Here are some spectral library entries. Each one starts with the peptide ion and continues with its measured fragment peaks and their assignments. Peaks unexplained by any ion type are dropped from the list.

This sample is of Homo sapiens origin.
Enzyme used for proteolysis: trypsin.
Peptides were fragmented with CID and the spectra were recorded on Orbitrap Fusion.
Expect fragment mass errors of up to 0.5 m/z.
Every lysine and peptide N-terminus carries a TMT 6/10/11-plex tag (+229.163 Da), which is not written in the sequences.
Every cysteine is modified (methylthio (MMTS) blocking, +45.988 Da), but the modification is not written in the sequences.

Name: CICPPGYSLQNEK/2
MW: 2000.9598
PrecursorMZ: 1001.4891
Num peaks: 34
351.3 8 a(1)
376.3 15 y(1)
379.2 29 b(1)
380.4 8 b(1) isotope
464.3 19 a(2)
492.3 47 b(2)
493.2 9 b(2) isotope
505.2 7 y(2)
613.3 15 a(3)
619.3 9 y(3)
641.3 89 b(3)
642.3 29 b(3) isotope
681.6 53 y(10) 2+
747.4 9 y(4)
748.4 6 y(4) isotope
892.4 5 b(6)
947.6 22 y(6)
948.5 9 y(6) isotope
1027.4 5 a(7)
1110.6 7 y(7)
1142.4 5 b(8)
1167.8 9 y(8)
1168.7 7 y(8) isotope
1264.7 27 y(9)
1265.7 27 y(9) isotope
1344.7 10 y(10)-NH3
1361.8 100 y(10)
1362.8 92 y(10) isotope
1383.7 6 b(10)
1510.8 31 y(11)
1623.9 9 y(12)
1624.8 10 y(12) isotope
1626.7 11 b(12)
1627.7 11 b(12) isotope
Match confidence: high

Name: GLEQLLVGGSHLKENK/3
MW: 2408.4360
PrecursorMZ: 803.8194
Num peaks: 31
376.2 14 y(1)
400.3 10 b(2)
490.4 25 y(2)
529.3 30 b(3)
545.8 30 y(5) 2+
614.3 30 y(6) 2+
619.5 32 y(3)
652.1 16 b(11)-H2O 2+
657.5 47 b(4)
658.4 13 b(4) isotope
661.1 13 b(11) 2+
686.1 35 y(8) 2+
717.9 23 b(12) 2+
752.6 100 b(5)-H2O
764.2 55 y(10) 2+
770.7 69 b(5)
798.2 36 prec-H2O 3+
820.5 22 y(11) 2+
883.6 45 b(6)
884.7 27 b(6) isotope
896.5 43 b(13) 2+
976.7 25 y(4)
977.8 19 y(4) isotope
982.7 34 b(7)
983.6 25 b(7) isotope
1018.1 26 b(15) 2+
1039.7 11 b(8)
1062.5 10 y(15) 2+
1089.7 14 y(5)
1183.7 11 b(10)
1427.9 11 y(9)
Match confidence: high